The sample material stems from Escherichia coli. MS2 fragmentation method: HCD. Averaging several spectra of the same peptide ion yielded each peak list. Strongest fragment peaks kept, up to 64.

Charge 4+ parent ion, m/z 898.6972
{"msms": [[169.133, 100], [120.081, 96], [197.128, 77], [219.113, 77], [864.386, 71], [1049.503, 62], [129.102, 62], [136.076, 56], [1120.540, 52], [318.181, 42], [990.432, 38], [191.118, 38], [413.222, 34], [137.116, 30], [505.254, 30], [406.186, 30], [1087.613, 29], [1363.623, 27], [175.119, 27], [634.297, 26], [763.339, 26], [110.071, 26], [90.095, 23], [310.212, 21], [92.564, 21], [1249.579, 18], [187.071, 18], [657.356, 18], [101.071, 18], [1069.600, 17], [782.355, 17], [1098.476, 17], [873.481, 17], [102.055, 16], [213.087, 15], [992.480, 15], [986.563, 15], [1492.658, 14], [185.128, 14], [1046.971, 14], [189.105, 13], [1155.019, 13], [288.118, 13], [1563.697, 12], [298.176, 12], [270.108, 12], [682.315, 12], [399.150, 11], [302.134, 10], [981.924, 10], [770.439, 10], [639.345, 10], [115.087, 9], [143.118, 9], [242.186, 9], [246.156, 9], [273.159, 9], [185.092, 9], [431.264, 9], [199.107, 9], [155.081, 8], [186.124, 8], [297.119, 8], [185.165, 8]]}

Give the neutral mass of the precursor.
The neutral mass is 3590.760 Da, from (m/z − 1.00728) × 4.

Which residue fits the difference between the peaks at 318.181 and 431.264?
A gap of 113.083 fits leucine or isoleucine (L/I), residue mass 113.084.

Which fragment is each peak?
101.071 [immonium Q], 102.055 [immonium E], 120.081 [immonium F], 169.133 [internal PV-CO], 175.119 [y1], 186.124 [internal GK], 187.071 [internal GE], 191.118 [a2], 197.128 [internal PV], 199.107 [internal TP], 219.113 [b2], 242.186 [internal LK], 246.156 [y2], 270.108 [internal GET-H2O], 288.118 [internal GET], 298.176 [internal TPV], 302.134 [internal TEA], 310.212 [internal PVL], 318.181 [b3], 406.186 [y3], 413.222 [internal PVLC], 431.264 [b4], 505.254 [y4], 634.297 [y5], 682.315 [y12^2+], 763.339 [y6], 782.355 [y14^2+], 864.386 [y7], 873.481 [b8], 981.924 [y18-NH3^2+], 986.563 [b9], 990.432 [y18^2+], 992.480 [y8], 1046.971 [y19^2+], 1049.503 [y9], 1069.600 [b10-H2O], 1087.613 [b10], 1098.476 [y20^2+], 1120.540 [y10], 1155.019 [y21^2+], 1249.579 [y11], 1363.623 [y12], 1492.658 [y13], 1563.697 [y14]

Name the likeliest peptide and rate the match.
1. FAVLKEQGLTPVLCIGETEAENEAGKTEEVC[+57.0215]AR: 99%